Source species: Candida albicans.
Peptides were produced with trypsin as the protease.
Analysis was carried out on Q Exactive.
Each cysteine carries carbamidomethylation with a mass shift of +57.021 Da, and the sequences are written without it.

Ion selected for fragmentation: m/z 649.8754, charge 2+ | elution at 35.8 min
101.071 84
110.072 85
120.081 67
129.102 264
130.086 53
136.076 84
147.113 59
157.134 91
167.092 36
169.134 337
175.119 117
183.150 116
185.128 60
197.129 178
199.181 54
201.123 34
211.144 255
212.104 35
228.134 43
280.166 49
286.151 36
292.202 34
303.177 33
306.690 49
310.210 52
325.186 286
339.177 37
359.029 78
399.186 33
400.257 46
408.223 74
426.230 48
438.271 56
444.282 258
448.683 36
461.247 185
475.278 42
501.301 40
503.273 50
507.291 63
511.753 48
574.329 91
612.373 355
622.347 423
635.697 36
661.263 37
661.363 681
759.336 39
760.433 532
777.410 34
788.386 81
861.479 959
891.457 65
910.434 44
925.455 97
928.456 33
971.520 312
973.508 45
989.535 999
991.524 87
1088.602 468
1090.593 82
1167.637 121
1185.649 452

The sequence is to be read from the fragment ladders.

Converting the precursor at m/z 649.8754 (2+) to neutral mass gives 1297.736 Da.

y series, C-terminal residue first, counted from water plus a proton (19.018):
y1 175.119: +156.101 = R
y2 303.177: +128.058 = Q
y4 461.247: +158.070 = a gap that fits A + S, or G + T (order open)
y5 574.329: +113.082 = L/I
y6 661.363: +87.034 = S
y7 760.433: +99.070 = V
y8 861.479: +101.046 = T
y9 989.535: +128.056 = Q
y10 1088.602: +99.067 = V
y11 1185.649: +97.047 = P
Step from the final y ion to the whole peptide (MH+): 113.09 = L/I

Series: b; read from: N-terminus; start: a proton (1.007):
b2 211.144: +210.137 = a gap that fits L/I + P (order open)
b3 310.210: +99.066 = V
b4 438.271: +128.061 = Q

Combined: LPVQTVSL[158.070 Da]QR. These steps give only the mass of each gap. L = Leu or Ile.

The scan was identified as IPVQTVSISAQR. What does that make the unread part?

158.070: SA, 158.069 by calculation
Calculated mass 1297.735 Da; observed 1297.736 Da.

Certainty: 0.99
Fragment matches: {"101.071": "imm Q", "169.134": "int PV-28", "175.119": "y1", "183.150": "a2", "197.129": "int PV", "201.123": "int TV", "211.144": "b2", "228.134": "int VQ", "286.151": "y2-17", "292.202": "b3-18", "303.177": "y2", "310.210": "b3", "325.186": "int PVQ", "438.271": "b4", "461.247": "y4", "574.329": "y5", "661.363": "y6", "760.433": "y7", "861.479": "y8", "971.520": "y9-18", "989.535": "y9", "1088.602": "y10", "1167.637": "y11-18", "1185.649": "y11"}